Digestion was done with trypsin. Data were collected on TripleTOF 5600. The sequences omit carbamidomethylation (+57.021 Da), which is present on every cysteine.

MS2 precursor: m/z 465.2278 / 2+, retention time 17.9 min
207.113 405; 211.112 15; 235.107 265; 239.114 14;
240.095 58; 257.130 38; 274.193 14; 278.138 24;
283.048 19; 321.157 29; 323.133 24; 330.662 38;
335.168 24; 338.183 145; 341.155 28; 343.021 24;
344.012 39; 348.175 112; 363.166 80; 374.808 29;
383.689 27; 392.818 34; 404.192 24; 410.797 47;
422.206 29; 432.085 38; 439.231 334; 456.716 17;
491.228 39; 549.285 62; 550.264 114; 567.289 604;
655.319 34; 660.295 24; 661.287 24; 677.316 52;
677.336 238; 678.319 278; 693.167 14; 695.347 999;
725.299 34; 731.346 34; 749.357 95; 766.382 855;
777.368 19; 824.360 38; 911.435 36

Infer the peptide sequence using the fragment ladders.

The precursor at m/z 465.2278 with charge 2+ has a neutral mass of 928.441 Da.

y series read C-terminus first; origin at water plus a proton (19.018):
y2 338.183: +319.165 = perhaps R + Y (order unknown)
y3 439.231: +101.048 = T
y4 567.289: +128.058 = Q
y5 695.347: +128.058 = Q
y6 766.382: +71.035 = A
The last y ion falls 163.07 short of MH+, which corresponds to Y

b ladder (N-terminus first), start = proton (1.007):
b2 235.107: +234.100 = perhaps A + Y, or F + S, or H + P (order unknown)
b3 363.166: +128.059 = Q
b4 491.228: +128.062 = Q
What remains between the final b ion and the whole peptide (MH+, less water)? 420.21 = an unresolved gap

Together the steps give YAQQT[gap 319.165], with each open stretch written as its mass.

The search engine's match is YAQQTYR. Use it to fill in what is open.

- YR: calculated 319.164, observed 319.165
Its calculated mass is 928.440 Da, and the precursor gives 928.441.

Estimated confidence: secure
Ion assignments: a2 at 207.113; b2 at 235.107; y2-NH3 at 321.157; a3 at 335.168; y2 at 338.183; y5²⁺ at 348.175; b3 at 363.166; y6²⁺ at 383.689; y3-NH3 at 422.206; y3 at 439.231; parent-NH3²⁺ at 456.716; b4 at 491.228; y4-H2O at 549.285; y4-NH3 at 550.264; y4 at 567.289; y5-H2O at 677.336; y5-NH3 at 678.319; y5 at 695.347; y6-NH3 at 749.357; y6 at 766.382